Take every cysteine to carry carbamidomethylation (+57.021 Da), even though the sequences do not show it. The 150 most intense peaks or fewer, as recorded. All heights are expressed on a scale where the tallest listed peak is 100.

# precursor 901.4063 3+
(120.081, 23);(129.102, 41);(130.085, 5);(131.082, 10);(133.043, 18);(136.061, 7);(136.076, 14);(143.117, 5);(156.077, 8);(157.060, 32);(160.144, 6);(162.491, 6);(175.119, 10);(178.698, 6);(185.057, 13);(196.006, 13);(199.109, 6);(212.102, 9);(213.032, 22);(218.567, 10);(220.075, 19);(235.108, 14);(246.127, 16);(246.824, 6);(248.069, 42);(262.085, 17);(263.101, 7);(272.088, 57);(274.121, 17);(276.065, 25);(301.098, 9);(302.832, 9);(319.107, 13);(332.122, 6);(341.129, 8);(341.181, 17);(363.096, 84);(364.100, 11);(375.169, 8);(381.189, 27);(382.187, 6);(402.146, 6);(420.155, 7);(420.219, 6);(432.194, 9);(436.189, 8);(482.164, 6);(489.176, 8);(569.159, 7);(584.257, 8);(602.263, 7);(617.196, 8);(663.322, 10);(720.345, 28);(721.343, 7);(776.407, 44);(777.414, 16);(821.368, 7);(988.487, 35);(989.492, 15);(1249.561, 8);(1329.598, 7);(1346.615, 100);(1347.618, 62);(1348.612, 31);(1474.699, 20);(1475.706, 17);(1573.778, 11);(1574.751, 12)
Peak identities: 1346.615: y11, 363.096: b3, 1347.618: y11 isotope, 776.407: y6, 248.069: b2, 988.487: y8, 1348.612: y11 2nd isotope, 276.065: internal CD, 120.081: imm F, 1474.699: y12, 220.075: a2, 133.043: imm C(cam), 1475.706: y12 isotope, 262.085: internal TC, 274.121: internal CI, 246.127: internal CI-CO, 777.414: y6 isotope, 989.492: y8 isotope, 235.108: internal FS, 319.107: internal GTC, 1573.778: y13, 364.100: b3 isotope, 663.322: y5, 175.119: y1, 301.098: internal GTC-H2O, 375.169: internal TCI, 1249.561: y10, 263.101: internal DF, 1329.598: y11-NH3, 420.155: internal TGTC
Interpretation: SCDFSTGTCIVKPTCPDLNLCTR, 99%
Mods: only the fixed ones
Elemental formula: C110H180N32O39S4
Calculated mass: 2701.1968 Da
Mass error: +0.1 ppm
Intensity explained: 60%
Cleavages seen: 10 of 22
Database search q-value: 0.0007
Source protein: PA14 domain-containing protein (PROFUN_00891, A0A2P6P0C0)
Residues: 582-604
Taxon: Planoprotostelium fungivorum
Order not fixed by the main ion series: S1-C2, F4-I10, T14-C15, P16-D17, N19-T22

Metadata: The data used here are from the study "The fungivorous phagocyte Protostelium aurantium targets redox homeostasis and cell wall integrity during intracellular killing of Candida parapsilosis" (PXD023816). Species listed for the study: Lodderomyces parapsilosis and Planoprotostelium fungivorum. Sample details: material: amoeba trophozoite cytoplasmic granules; medium: 2 mM phosphate buffer with Candida parapsilosis as food; extract: 2% acetic acid extract of membrane pellet, 10 kDa concentrated. Protease used: trypsin. Instrument for these spectra: Q Exactive HF.